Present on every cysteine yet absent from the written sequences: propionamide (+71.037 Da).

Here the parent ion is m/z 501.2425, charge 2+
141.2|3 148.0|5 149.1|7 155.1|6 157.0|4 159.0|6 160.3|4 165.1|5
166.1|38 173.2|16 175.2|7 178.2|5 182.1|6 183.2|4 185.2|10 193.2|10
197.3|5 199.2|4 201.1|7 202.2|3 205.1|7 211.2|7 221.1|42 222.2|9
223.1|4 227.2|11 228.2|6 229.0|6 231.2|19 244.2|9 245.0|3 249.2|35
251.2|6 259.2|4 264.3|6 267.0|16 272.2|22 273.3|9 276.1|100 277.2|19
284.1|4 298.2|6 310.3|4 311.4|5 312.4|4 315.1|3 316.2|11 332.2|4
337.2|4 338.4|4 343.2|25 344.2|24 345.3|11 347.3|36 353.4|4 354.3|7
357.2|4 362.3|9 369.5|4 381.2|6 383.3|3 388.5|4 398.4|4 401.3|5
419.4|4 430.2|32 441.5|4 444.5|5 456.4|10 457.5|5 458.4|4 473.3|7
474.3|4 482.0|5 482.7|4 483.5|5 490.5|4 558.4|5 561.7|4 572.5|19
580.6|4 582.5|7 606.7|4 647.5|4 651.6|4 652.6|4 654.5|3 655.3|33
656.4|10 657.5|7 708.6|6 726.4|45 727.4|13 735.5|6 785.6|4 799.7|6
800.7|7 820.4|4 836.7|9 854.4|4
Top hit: FKAPQYTM[+15.9949]
Probability correct: 0.99
PTMs: oxidation on M8
Theoretical neutral mass: 1000.4688 Da
Precursor mass error: +1.6 ppm
Share of listed intensity explained: 40%
Cleavages seen: 6 of 7
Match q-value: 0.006
Peptide ends: one end was not made by the enzyme
Order taken from the database: P4-Q5
Assigned peaks: 166.1 [y1], 249.2 [y2-18], 259.2 [b2-17], 267.0 [y2], 276.1 [b2], 347.3 [b3], 430.2 [y3], 572.5 [b5], 655.3 [y5], 656.4 [y5 13C], 726.4 [y6], 727.4 [y6 13C], 735.5 [b6], 836.7 [b7], 854.4 [y7]

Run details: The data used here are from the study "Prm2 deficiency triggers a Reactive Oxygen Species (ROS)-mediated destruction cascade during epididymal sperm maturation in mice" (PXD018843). Origin (species): Mus musculus. Protein digestion was performed with trypsin. Tandem mass spectra were obtained on LTQ Orbitrap Elite by means of CID fragmentation. Fragment masses are of low resolution, good to about 0.5 m/z.